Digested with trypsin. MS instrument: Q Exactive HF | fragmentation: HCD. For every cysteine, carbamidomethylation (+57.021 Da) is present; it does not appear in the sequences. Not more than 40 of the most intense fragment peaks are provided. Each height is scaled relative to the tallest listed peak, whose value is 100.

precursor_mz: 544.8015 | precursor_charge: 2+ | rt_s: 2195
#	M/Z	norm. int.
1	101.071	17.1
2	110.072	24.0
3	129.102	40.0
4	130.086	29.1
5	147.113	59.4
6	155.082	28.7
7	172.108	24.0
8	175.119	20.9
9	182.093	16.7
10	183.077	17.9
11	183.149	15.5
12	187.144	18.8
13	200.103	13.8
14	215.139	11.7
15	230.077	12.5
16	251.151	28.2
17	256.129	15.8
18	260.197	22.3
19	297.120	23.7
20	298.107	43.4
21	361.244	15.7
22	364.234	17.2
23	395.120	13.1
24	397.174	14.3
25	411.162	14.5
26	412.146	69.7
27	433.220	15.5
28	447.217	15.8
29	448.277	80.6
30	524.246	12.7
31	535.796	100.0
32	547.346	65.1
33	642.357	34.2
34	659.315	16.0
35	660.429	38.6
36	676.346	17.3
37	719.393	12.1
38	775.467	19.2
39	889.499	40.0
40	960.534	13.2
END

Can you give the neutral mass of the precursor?
A neutral mass of 1087.588 Da follows from (m/z − 1.00728) × 2.

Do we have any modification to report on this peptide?
Nope.

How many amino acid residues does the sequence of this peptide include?
The peptide has 10 residues.

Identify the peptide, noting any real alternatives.
QANDLVSTLK (confident)

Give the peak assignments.
y1 +K at 147.113; y2 +L at 260.197; y3 +T at 361.244; y4 +S at 448.277; y5 +V at 547.346; y6 +L at 660.429; y8 +ND at 889.499; y9 +A at 960.534; b2 +QA at 200.103; y1-H2O at 129.102; y1-NH3 at 130.086; b2-H2O at 182.093; b2-NH3 at 183.077; b3-NH3 at 297.120; b4-H2O at 411.162; b4-NH3 at 412.146; b5-H2O at 524.246; a1 at 101.071; a2 at 172.108; p-H2O(2+) at 535.796; internal TL-CO at 187.144; internal TL at 215.139; internal ND at 230.077

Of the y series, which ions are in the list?
y1, y2, y3, y4, y5, y6, y8 and y9.

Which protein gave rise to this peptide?
Unconventional myosin-If (Myo1f, P70248), residues 566 to 575.

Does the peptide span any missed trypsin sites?
Missed cleavages: none.